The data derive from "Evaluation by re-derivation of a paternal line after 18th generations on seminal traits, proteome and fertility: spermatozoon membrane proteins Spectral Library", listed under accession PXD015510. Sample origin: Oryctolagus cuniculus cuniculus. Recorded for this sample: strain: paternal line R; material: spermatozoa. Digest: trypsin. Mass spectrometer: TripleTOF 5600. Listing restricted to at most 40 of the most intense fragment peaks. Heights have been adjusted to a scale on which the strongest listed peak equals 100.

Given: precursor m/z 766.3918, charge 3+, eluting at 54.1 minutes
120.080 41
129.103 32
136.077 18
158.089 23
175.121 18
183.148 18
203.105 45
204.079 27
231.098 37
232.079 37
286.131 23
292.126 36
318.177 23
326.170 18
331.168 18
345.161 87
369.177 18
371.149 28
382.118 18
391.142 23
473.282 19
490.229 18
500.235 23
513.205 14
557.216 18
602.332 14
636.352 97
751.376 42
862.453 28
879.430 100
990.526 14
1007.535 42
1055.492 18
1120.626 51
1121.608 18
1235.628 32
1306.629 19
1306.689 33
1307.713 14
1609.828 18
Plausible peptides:
#1 TEC(cam)ALLGFVADLKQDYQAVR [99%]
Modifications: carbamidomethylation on C3; Chemical formula: C101H161N27O32S; Monoisotopic mass: 2296.1522 Da; Matched intensity: 56%; Cleavages seen: 11 of 19; Residues the ladder does not order: T1-E2, C3-L6, G7-V9, Q17-V19
Ions assigned:
120.080,F immonium
136.077,Y immonium
175.121,y1
203.105,a2
231.098,b2
345.161,internal-C(cam)AL
473.282,y4
636.352,y5
751.376,y6
879.430,y7
1007.535,y8
1120.626,y9
1235.628,y10
1306.689,y11
1609.828,y14